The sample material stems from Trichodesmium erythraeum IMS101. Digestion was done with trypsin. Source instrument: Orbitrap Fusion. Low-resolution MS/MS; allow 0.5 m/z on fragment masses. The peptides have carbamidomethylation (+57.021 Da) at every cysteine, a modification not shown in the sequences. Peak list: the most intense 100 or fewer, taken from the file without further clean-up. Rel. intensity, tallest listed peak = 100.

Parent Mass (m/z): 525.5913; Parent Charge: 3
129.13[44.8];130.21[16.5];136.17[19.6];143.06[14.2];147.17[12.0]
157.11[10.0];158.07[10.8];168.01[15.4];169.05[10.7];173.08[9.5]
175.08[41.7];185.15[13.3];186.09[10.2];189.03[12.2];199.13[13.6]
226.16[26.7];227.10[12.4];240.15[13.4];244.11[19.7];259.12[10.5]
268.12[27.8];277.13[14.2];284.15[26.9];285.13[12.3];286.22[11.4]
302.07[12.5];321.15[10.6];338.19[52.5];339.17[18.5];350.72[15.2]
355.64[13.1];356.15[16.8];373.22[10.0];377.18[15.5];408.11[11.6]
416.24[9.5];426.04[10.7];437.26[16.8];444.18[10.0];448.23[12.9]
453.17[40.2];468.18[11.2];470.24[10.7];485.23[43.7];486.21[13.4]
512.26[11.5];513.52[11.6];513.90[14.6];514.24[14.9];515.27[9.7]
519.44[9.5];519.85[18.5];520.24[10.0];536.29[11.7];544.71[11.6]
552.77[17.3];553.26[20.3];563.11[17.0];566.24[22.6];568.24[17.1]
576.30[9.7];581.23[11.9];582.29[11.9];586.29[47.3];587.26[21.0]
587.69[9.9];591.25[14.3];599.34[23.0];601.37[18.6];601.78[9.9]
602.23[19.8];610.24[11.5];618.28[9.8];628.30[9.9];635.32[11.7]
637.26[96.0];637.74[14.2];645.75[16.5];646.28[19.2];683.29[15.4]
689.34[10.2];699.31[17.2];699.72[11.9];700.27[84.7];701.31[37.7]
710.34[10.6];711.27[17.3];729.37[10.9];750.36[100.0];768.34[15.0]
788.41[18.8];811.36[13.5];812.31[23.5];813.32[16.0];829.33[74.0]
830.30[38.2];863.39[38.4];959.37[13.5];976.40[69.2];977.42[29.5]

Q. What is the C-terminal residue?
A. Arginine [R].

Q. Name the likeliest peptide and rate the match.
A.
1. QGVADKFENTFYR [99%]

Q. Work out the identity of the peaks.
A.
700.27: y5
829.33: y6
976.40: y7
338.19: y2
586.29: y4
485.23: y3
175.08: y1
453.17: b5-H2O
830.30: y6+i
701.31: y5+i
977.42: y7+i
268.12: b3-NH3
599.34: b6
587.26: y4+i
552.77: y8^2
568.24: y4-H2O
356.15: b4
645.75: y10^2
168.01: b2-H2O
683.29: y5-NH3
486.21: y3+i
610.24: y9^2 or b11-H2O^2
468.18: y3-NH3
158.07: a2 or y1-NH3
321.15: y2-NH3
157.11: y1-H2O

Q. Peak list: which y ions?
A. y1, y2, y3, y4, y5, y6, y7, y8 and y10.

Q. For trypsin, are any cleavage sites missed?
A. missed=1; after K6.